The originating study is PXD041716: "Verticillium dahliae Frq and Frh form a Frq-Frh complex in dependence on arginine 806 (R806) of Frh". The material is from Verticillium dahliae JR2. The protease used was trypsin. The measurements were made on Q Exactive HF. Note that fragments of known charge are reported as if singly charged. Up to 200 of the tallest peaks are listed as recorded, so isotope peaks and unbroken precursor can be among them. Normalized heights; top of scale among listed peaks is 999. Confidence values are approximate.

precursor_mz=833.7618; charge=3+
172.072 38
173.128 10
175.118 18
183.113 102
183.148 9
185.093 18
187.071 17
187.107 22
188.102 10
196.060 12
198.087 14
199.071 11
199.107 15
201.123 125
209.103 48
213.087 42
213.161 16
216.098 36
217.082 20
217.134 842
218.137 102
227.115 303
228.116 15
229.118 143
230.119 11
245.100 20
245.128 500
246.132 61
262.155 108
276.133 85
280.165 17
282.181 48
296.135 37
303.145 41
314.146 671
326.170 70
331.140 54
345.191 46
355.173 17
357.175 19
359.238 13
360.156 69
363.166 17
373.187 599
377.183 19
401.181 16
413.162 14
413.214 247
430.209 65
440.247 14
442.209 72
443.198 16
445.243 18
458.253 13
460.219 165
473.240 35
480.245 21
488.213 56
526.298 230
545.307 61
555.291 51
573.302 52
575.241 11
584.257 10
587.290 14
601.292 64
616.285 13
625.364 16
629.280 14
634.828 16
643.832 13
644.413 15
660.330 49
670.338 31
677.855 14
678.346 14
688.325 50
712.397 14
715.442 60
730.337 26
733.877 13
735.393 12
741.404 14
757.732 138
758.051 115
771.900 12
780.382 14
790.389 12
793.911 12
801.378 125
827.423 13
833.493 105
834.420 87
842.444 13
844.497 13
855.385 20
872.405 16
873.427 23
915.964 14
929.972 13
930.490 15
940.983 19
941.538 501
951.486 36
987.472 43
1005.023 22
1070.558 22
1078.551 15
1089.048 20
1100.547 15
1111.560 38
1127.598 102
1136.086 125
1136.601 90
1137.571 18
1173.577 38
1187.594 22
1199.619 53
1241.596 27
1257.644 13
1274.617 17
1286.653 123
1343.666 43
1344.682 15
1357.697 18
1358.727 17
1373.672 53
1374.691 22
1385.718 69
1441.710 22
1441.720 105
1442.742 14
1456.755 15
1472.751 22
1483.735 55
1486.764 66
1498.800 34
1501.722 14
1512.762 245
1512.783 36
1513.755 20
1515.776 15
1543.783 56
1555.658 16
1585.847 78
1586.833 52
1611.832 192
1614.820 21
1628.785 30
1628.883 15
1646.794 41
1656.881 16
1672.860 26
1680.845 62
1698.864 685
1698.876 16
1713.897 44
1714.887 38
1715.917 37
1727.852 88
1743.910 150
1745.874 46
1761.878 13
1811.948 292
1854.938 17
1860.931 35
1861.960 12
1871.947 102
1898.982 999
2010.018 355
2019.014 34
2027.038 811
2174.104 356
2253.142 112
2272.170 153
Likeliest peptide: LDPFQSLSVASIERDESVLVSAH, 0.99
Chemical formula: C109H175N29O38; Error: -0.7 ppm; Bond coverage: 16 of 22; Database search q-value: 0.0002; Neutral mass: 2498.264 Da; Termini: one end was not made by the enzyme; Residues whose order the peaks leave open: L1-D2, I12-E16, A22-H23
Identified fragments: 185.09 = DP-CO internal, 187.11 = SV internal, 188.10 = QS-CO internal, 198.09 = QS-H2O internal, 199.07 = ES-H2O internal, 201.12 = a2, 209.10 = y2-H2O, 213.09 = DP internal, 213.16 = VL internal, 216.10 = QS internal, 217.08 = ES internal, 217.13 = PF-CO internal, 218.14 = PF-CO internal 13C, 227.12 = y2, 228.12 = y2 13C, 229.12 = b2, 230.12 = b2 13C, 245.13 = PF internal, 246.13 = PF internal 13C, 276.13 = FQ internal, 296.14 = y3-H2O, 314.15 = y3, 326.17 = b3, 360.16 = DPF internal, 363.17 = FQS internal, 373.19 = PFQ internal, 413.21 = y4, 445.24 = a4, 460.22 = PFQS internal, 473.24 = b4, 488.21 = DPFQ internal, 526.30 = y5, 573.30 = a5, 601.29 = b5, 625.36 = y6, 660.33 = a6, 677.86 = y12++, 688.33 = b6, 712.40 = y7, 940.98 = y18-H2O++, 1005.02 = y19-H2O++, 1078.55 = y20-H2O++, 1136.09 = y21++, 1441.72 = y13, 1512.76 = y14, 1513.76 = y14 13C, 1611.83 = y15, 1680.85 = y16-H2O, 1698.86 = y16, 1811.95 = y17, 1898.98 = y18, 2010.02 = y19-NH3, 2027.04 = y19, 2174.10 = y20, 2253.14 = y21-H2O